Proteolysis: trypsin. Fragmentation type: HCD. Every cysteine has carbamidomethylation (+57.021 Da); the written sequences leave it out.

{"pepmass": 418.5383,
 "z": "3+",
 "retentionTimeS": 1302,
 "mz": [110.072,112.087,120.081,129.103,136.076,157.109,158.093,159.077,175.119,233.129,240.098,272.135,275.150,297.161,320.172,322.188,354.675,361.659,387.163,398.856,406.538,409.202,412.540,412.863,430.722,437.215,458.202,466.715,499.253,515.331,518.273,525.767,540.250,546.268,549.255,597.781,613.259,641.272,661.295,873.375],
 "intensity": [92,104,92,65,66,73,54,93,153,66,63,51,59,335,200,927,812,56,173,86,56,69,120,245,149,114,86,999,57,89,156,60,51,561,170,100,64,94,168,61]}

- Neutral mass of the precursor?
  1252.593 Da, i.e. (m/z − 1.00728) × 3.

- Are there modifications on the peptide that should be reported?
  No modification to report.

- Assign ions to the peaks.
  175.119 [y1 +R], 322.188 [y2 +F], 437.215 [y3 +D], 297.161 [y4++ +R], 354.675 [y5++ +D], 549.255 [y8++ +YPE], 320.172 [b2 +RY], 546.268 [b4 +PE], 661.295 [b5 +D], 409.202 [b6++ +R], 466.715 [b7++ +D], 540.250 [b8++ +F], 157.109 [y1-H2O], 158.093 [y1-NH3], 458.202 [b7-NH3++], 518.273 [a4], 412.540 [p-H2O+++], 412.863 [p-NH3+++], 272.135 [int(DR)], 387.163 [int(DRD)], 613.259 [int(PEDRD)], 112.087 [R-NH3 immonium], 120.081 [F immonium], 136.076 [Y immonium]

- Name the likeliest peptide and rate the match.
  RYPEDRDFR
Certainty: 99%
Other candidates: none close